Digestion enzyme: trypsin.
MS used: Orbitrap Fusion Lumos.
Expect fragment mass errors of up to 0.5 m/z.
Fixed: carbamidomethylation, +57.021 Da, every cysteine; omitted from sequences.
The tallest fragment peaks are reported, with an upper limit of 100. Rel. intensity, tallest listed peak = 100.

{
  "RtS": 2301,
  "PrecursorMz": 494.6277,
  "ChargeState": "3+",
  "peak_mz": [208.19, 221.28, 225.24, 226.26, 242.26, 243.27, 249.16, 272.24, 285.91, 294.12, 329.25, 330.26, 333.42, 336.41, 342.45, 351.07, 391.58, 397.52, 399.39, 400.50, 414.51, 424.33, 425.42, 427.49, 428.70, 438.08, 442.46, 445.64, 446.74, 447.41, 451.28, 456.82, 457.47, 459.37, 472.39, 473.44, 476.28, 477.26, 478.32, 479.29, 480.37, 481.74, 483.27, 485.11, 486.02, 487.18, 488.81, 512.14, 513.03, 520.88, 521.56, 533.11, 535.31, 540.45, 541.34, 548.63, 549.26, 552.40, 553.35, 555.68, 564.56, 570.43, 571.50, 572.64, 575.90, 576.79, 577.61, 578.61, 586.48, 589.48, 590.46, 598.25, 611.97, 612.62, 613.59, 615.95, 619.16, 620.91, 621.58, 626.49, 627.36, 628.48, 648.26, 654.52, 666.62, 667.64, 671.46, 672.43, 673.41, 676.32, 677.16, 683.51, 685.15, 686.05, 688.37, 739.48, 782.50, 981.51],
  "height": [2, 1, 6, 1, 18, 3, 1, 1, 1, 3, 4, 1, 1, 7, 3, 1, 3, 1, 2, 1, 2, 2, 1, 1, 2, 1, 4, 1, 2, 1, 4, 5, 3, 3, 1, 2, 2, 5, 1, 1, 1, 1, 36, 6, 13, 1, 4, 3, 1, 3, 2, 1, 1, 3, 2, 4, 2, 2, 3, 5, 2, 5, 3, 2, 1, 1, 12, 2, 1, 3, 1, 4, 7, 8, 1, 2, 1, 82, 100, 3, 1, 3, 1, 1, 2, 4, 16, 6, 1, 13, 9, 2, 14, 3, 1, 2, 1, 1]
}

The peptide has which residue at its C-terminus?
Residue: leucine or isoleucine (L/I).

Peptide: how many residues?
Residue count: 13.

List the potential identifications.
- LQSLQLQPDKAKL 0.99

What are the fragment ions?
mz,ion
620.91,y11^2+
242.26,b2
671.46,y6
685.15,y12^2+
676.32,b12^2+ or y12-H2O^2+
577.61,y10^2+
336.41,y6^2+
672.43,y6 isotope
570.43,b5
456.82,y8^2+
329.25,b3
520.88,y9^2+
553.35,b5-NH3
459.37,y4
683.51,b6
552.40,b5-H2O